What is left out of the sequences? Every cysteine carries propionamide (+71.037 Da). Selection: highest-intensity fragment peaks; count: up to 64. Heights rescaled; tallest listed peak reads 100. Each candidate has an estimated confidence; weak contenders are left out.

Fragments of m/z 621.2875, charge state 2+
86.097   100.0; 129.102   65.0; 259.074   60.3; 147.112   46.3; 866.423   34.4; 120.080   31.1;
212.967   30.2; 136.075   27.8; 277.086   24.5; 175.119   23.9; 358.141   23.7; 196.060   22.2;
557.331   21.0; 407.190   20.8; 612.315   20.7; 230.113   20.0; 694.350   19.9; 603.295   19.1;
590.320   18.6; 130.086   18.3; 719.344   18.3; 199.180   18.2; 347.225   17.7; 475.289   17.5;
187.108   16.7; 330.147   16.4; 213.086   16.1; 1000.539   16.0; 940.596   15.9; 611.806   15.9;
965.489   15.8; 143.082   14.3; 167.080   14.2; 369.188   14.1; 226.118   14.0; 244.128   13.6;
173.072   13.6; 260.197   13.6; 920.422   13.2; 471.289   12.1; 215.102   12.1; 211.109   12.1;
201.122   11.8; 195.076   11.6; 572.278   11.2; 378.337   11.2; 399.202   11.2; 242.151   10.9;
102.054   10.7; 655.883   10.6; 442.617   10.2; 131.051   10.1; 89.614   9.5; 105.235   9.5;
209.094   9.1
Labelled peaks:
imm. L/I 86.10
a1 102.05
imm. F 120.08
y1-H2O 129.10
y1-NH3 130.09
y1 147.11
b2-CH4SO 213.09
b2-H2O 259.07
y2 260.20
b2 277.09
b3-H2O 358.14
y4 475.29
y5 590.32
y6 719.34
y7 866.42
y8 965.49
Leading candidate: EM[+15.9949]VFEDTNLK
Reliability: almost certain
Competing matches: none close
Molecular formula: C53H84N12O20S | Error: -3.3 ppm | Bonds covered: 7 of 9 | Organism: Bos taurus | Neutral mass: 1240.560 Da | Stretches of unproven order: E1-M2, T7-N8

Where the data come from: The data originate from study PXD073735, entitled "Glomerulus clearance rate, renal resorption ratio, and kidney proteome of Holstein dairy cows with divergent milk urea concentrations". The sample was taken from Bos taurus. Recorded for this sample: strain: German Holstein; material: kidney cortex and medulla; medium: total mixed ration, 15% crude protein. Protease used: trypsin. Instrument used: Q Exactive HF.